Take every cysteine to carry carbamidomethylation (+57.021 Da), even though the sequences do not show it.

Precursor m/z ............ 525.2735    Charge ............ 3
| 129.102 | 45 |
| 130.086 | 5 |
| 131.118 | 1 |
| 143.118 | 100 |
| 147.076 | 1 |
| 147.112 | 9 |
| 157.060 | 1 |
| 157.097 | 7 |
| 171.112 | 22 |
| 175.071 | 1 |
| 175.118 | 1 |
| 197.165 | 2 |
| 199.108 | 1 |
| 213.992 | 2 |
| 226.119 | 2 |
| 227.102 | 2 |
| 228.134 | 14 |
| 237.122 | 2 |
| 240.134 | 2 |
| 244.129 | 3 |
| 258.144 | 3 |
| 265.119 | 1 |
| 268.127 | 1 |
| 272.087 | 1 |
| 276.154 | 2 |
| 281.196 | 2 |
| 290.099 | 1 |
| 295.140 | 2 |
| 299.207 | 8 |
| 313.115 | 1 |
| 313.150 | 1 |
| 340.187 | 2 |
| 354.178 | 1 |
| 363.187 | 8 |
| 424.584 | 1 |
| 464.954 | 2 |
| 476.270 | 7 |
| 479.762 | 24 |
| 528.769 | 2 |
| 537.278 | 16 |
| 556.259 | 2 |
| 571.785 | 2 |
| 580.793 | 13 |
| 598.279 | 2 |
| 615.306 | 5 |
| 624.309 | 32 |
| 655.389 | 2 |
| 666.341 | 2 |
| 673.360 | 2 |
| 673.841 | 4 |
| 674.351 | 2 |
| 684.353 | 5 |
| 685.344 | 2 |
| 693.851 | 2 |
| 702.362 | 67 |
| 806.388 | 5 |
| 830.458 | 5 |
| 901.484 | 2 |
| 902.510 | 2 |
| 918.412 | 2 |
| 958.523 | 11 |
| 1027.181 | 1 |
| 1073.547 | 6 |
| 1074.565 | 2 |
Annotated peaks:
- 147.112: y1+
- 276.154: y2+
- 363.187: y3+
- 476.270: y4+
- 702.362: y6+
- 830.458: y7+
- 958.523: y9+
- 479.762: y9++
- 1073.547: y10+
- 537.278: y10++
- 580.793: y11++
- 624.309: y12++
- 673.841: y13++
- 171.112: b2+
- 228.134: b3+
- 129.102: y1-H2O+
- 130.086: y1-NH3+
- 258.144: y2-H2O+
- 684.353: y6-H2O+
- 685.344: y6-NH3+
- 571.785: y11-H2O++
- 615.306: y12-H2O++
- 598.279: b7-H2O+
- 143.118: a2+
- 147.076: int. SS-CO
- 157.060: int. SS-H2O
- 157.097: int. GV
- 175.071: int. SS
- 199.108: int. PE-CO
- 226.119: int. GVS-H2O
- 227.102: int. PE
- 244.129: int. GVS
- 272.087: int. SSN[Deamidated]-H2O
- 290.099: int. SSN[Deamidated]
- 340.187: int. PEL
- 556.259: int. PELSE
Matches:
1) GIGVSSN[Deamidated]GAKPELSEK, high
PTMs: deamidation on N7 | Chemical formula: C66H112N18O26 | Intensity explained: 88% | Bonds covered: 12 of 15 | Observed mass: 1572.799 Da | Residues whose order the peaks leave open: G1-I2, G8-A9, P11-E12

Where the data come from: The sample material stems from Homo sapiens. Digest: trypsin. Fragmentation technique: HCD.